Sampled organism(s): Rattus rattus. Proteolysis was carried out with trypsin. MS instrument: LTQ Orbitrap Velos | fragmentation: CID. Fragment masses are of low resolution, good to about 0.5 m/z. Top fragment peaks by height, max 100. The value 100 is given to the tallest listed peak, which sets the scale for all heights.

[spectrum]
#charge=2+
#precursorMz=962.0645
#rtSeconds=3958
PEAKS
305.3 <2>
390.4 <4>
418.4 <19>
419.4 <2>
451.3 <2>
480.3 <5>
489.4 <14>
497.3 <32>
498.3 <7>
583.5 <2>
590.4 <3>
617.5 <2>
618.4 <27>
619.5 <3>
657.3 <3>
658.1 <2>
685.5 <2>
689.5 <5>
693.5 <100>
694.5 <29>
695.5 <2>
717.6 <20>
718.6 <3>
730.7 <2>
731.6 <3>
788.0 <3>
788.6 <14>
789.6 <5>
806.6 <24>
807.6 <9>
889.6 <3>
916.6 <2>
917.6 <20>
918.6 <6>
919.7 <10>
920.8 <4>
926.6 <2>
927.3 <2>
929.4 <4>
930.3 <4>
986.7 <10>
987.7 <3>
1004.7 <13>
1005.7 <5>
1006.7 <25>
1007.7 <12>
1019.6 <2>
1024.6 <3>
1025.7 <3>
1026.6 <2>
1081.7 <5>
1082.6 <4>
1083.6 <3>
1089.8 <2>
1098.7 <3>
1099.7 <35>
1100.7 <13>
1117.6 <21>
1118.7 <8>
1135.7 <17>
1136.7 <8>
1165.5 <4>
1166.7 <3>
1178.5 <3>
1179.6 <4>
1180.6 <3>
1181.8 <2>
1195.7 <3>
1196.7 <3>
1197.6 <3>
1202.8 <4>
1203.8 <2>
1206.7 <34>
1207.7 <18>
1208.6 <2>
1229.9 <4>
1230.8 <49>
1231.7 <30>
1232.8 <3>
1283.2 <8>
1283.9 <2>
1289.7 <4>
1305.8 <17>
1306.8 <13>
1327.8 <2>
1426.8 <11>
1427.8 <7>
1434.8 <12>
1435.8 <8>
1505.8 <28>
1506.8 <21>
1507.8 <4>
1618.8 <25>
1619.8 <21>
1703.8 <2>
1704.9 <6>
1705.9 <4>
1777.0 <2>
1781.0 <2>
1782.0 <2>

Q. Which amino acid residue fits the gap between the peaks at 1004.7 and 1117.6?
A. Subtraction gives 112.9, which matches the residue mass of leucine or isoleucine (L/I) (113.1).

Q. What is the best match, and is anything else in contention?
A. (itraq8)-LAEVAESLIPVPGAPR
Confidence: 99%

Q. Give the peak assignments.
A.
390.4	a1
418.4	b1
419.4	b1 isotope
480.3	y5-NH3
489.4	b2
497.3	y5
498.3	y5 isotope
590.4	a3
618.4	b3
619.5	b3 isotope
689.5	a4
693.5	y7
694.5	y7 isotope
717.6	b4
718.6	b4 isotope
788.6	b5
806.6	y8
807.6	y8 isotope
889.6	a6
917.6	b6
918.6	b6 isotope
919.7	y9
920.8	y9 isotope
986.7	b7-H2O
987.7	b7-H2O isotope
1004.7	b7
1005.7	b7 isotope
1006.7	y10
1007.7	y10 isotope
1089.8	a8
1099.7	b8-H2O
1100.7	b8-H2O isotope
1117.6	b8
1135.7	y11
1136.7	y11 isotope
1202.8	a9
1206.7	y12
1207.7	y12 isotope
1230.8	b9
1231.7	b9 isotope
1305.8	y13
1306.8	y13 isotope
1327.8	b10
1426.8	b11
1427.8	b11 isotope
1434.8	y14
1435.8	y14 isotope
1505.8	y15
1506.8	y15 isotope

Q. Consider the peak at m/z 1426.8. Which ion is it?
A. m/z 1426.8 is identified as b11, representing the first 11 residues (LAEVAESLIPV), charge 1+.

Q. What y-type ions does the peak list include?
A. y5, y7, y8, y9, y10, y11, y12, y13, y14 and y15.

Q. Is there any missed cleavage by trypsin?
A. Missed sites: 0.

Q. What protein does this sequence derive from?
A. Transmembrane protein 102 (Tmem102, F1M0L2, Rattus norvegicus), residues 274 to 289.